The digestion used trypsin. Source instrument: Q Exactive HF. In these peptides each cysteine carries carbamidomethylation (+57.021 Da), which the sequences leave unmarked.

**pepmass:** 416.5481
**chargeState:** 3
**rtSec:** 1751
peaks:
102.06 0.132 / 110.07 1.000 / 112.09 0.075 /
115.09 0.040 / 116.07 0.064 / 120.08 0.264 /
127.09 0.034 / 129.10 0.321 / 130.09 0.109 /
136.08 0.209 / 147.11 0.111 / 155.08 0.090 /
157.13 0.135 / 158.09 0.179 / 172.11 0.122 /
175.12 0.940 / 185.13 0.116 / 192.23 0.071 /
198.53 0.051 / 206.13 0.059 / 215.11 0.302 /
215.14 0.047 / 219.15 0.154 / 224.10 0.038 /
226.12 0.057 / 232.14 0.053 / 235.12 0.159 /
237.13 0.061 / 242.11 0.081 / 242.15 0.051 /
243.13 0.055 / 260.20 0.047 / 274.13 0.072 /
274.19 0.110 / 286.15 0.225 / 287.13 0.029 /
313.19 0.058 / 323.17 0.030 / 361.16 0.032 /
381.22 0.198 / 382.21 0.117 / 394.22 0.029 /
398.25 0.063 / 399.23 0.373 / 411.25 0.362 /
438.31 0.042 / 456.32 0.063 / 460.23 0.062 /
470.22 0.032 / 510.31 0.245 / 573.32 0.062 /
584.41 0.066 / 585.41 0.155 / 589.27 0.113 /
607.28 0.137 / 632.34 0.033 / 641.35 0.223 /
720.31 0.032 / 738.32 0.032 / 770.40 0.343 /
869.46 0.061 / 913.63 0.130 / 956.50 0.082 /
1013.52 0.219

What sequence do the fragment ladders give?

Precursor m/z = 416.5481, charge = 3+, neutral mass = 1246.622 Da.

Beginning at water plus a proton (19.018), read the y ions from the C-terminus:
y1 175.12: +156.10 = R
y2 274.19: +99.07 = V
y3 411.25: +137.06 = H
y4 510.31: +99.06 = V
y5 641.35: +131.04 = M
y6 770.40: +129.05 = E
y7 869.46: +99.06 = V
y8 956.50: +87.04 = S
y9 1013.52: +57.02 = G
Step from the final y ion to the whole peptide (MH+): 234.11 = a gap that could be A + Y, or F + S, or H + P

The b-ion series, read from the N-terminus, with a start of 1.007 (one proton):
b2 235.12: +234.11 = a gap that could be A + Y, or F + S, or H + P
b? 607.28: +372.16 = a gap consistent with W + W
b? 738.32: +131.04 = M

That gives [gap 234.11]GSVEMVHVR; these steps do not settle the rest.

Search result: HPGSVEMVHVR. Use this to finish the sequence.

Gap 234.11 -> HP (234.112)
The whole peptide comes to 1246.624 Da, against 1246.622 measured.

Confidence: 99%
Identified fragments:
102.06,imm. E
110.07,imm. H
112.09,imm. R-NH3
127.09,internal PG-CO
155.08,internal PG
158.09,y1-NH3
175.12,y1
206.13,y3^2+
224.10,internal PGS-H2O
235.12,b2
237.13,internal VH
242.11,internal PGS
274.13,b3-H2O
274.19,y2
361.16,b4-H2O
394.22,y3-NH3
411.25,y3
460.23,b5-H2O
470.22,internal PGSVE
510.31,y4
589.27,b6-H2O
607.28,b6
641.35,y5
720.31,b7-H2O
738.32,b7
770.40,y6
869.46,y7
956.50,y8
1013.52,y9